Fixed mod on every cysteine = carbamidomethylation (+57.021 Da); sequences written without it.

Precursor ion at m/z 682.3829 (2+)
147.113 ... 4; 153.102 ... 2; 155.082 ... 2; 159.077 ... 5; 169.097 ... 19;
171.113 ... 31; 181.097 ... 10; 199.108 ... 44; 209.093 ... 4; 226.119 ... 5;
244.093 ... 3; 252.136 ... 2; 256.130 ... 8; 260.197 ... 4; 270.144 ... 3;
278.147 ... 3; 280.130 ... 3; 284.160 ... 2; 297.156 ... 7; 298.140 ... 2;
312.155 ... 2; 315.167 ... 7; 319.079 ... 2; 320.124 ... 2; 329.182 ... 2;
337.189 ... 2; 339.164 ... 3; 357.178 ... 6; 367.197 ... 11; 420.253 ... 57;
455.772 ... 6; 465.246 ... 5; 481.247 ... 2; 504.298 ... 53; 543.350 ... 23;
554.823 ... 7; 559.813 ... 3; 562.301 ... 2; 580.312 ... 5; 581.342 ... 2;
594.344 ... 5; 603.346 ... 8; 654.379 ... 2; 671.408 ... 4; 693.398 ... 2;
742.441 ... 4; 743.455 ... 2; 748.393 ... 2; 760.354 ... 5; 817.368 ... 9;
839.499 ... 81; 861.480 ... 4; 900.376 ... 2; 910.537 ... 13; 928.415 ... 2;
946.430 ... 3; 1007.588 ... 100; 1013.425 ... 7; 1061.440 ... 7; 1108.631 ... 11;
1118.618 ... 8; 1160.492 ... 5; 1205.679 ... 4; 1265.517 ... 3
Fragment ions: 147.11 y1+, 260.20 y2+, 543.35 y5+, 671.41 y6+, 742.44 y7+, 839.50 y8+, 420.25 y8++, 910.54 y9+, 455.77 y9++, 1007.59 y10+, 504.30 y10++, 1108.63 y11+, 554.82 y11++, 1205.68 y12+, 603.35 y12++, 159.08 b2+, 256.13 b3+, 357.18 b4+, 654.38 y6-NH3+, 594.34 y12-H2O++, 339.16 b4-H2O+, 329.18 a4+, 169.10 AP internal, 171.11 PT-CO internal, 181.10 PT-H2O internal, 199.11 PT internal, 226.12 QP internal, 252.14 APT-H2O internal, 270.14 APT internal, 284.16 PSV internal, 297.16 PAQ internal, 337.19 PAPA internal, 367.20 APTP internal, 465.25 PAPAQ internal, 562.30 PAPAQP internal, 580.31 PAQPSV internal
Sequences that fit: {"SAPTPAPAQPSVIK": "99%"}
PTMs: none
Formula: C61H102N16O19
Intensity explained: 85%
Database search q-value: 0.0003
From protein: PDZ domain-containing protein (RvY_11047-1, A0A1D1VEU3)
Location: 285-298
Species: Ramazzottius varieornatus
Observed mass: 1362.751 Da

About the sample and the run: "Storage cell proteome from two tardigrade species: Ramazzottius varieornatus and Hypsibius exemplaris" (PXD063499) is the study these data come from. The study's record names Ramazzottius varieornatus and Hypsibius exemplaris. Experimental condition: material: storage cells; treatment: starved 48 h. The protease here was trypsin. The fragmentation method was HCD, and the measurements were made on Orbitrap Exploris 480.